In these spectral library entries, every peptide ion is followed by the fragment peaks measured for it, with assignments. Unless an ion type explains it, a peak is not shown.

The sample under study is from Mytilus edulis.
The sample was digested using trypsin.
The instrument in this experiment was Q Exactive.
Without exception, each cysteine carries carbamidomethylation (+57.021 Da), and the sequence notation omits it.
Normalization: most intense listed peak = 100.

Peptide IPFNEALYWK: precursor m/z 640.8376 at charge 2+
102.055 15 E immonium
120.081 98 F immonium
129.102 59 y1-H2O
130.086 46 y1-NH3
136.075 92 Y immonium
147.112 67 y1
159.091 73 W immonium
183.149 27 a2
211.144 19 b2
217.133 100 internal PF-CO
244.092 18 internal NE
245.128 31 internal PF
315.129 30 internal NEA
333.190 58 y2
350.147 12 internal YW
359.169 23 internal PFN
428.212 17 internal NEAL
488.213 27 internal PFNE
496.254 53 y3
559.249 25 internal PFNEA
584.295 47 y9++
609.337 21 y4
644.340 11 a6
655.304 13 b6-NH3
672.332 32 b6
680.376 32 y5
767.404 10 b7-H2O
809.412 21 y6
923.461 84 y7
1070.525 73 y8
1167.579 27 y9
Estimated confidence: 0.99

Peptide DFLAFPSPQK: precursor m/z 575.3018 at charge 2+
84.045 7 Q-NH3 immonium
84.081 27 K-NH3 immonium
86.096 100 L/I immonium
88.040 4 a1
101.070 7 Q immonium
120.080 48 F immonium
129.102 52 y1-H2O
130.086 10 y1-NH3
147.112 16 y1
226.118 6 internal PQ
235.106 51 a2
258.146 4 y2-NH3
263.101 36 b2
372.223 28 y3
376.185 10 b3
459.253 6 y4
479.265 5 internal FLAF
556.304 30 y5
703.373 13 y6
774.405 12 y7
Estimated confidence: 0.99

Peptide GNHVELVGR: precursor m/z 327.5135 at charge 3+
72.081 100 V immonium
84.045 15 E-H2O immonium
86.096 65 L/I immonium
102.055 9 E immonium
110.071 23 H immonium
112.087 5 R-NH3 immonium
158.092 11 y1-NH3
175.118 30 y1
215.113 11 y2-NH3
232.139 46 y2
291.119 10 b3-H2O
292.101 7 b3-NH3
309.129 19 b3
314.181 4 y3-NH3
331.207 39 y3
380.202 4 a4
391.171 3 b4-NH3
408.196 8 b4
444.291 11 y4
520.214 4 b5-NH3
537.239 13 b5
Estimated confidence: 0.99

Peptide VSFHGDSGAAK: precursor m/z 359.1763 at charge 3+
84.081 85 K-NH3 immonium
110.071 100 H immonium
120.080 17 F immonium
129.102 64 y1-H2O
130.086 46 y1-NH3
147.112 52 y1
159.113 8 a2
200.138 8 y2-H2O
201.122 7 y2-NH3
216.097 9 internal SGA
218.149 18 y2
227.113 4 b4-H2O++
310.113 9 internal HGD
346.208 5 y4
371.676 80 y8++
433.239 20 y5
445.209 7 y9++
488.728 15 y10++
548.266 5 y6
742.345 18 y8
Estimated confidence: 0.99